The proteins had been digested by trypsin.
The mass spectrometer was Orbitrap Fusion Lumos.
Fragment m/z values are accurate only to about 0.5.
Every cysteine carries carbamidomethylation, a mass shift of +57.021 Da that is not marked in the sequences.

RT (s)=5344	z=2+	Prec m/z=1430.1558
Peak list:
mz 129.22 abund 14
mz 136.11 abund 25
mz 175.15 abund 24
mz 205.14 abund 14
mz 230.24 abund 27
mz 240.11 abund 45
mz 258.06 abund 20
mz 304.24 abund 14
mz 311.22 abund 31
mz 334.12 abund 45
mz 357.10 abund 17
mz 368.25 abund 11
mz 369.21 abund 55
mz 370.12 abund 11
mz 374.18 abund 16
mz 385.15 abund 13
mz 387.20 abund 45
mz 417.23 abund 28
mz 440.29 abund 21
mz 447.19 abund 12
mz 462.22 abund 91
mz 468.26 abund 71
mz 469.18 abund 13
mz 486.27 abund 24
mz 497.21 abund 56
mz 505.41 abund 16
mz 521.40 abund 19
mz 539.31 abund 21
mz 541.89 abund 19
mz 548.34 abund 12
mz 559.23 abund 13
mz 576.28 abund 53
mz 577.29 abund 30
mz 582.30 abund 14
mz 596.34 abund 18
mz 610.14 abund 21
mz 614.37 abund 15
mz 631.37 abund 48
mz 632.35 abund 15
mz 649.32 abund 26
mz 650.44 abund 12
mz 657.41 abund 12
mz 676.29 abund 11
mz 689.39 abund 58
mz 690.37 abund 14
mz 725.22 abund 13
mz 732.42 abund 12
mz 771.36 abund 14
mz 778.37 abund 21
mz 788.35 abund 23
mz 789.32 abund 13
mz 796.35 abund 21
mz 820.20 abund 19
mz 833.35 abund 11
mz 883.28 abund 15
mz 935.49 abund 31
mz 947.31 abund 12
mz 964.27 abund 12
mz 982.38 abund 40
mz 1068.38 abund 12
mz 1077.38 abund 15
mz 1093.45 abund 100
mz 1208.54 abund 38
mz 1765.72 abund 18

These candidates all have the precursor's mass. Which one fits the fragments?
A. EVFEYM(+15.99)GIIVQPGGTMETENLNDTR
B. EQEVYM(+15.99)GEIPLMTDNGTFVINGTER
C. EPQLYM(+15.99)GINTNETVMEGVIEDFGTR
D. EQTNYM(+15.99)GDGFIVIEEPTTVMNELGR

B
For the b and y ions, the match counts are 4 for A, 15 for B, 4 for C and 2 for D.

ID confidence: high, 98%
Ions assigned:
136.11,Y immonium
175.15,y1
230.24,a2
240.11,b2-H2O
258.06,b2
304.24,y2
369.21,b3-H2O
387.20,b3
462.22,y4
468.26,b4-H2O
486.27,b4
559.23,y5-NH3
576.28,y5
631.37,b5-H2O
649.32,b5
650.44,b5 iso1
689.39,y6
690.37,y6 iso1
771.36,y7-NH3
788.35,y7
789.32,y7 iso1
796.35,b6
883.28,y16^2+
935.49,y8
964.27,b8-H2O
982.38,b8
1077.38,b9-H2O
1093.45,y10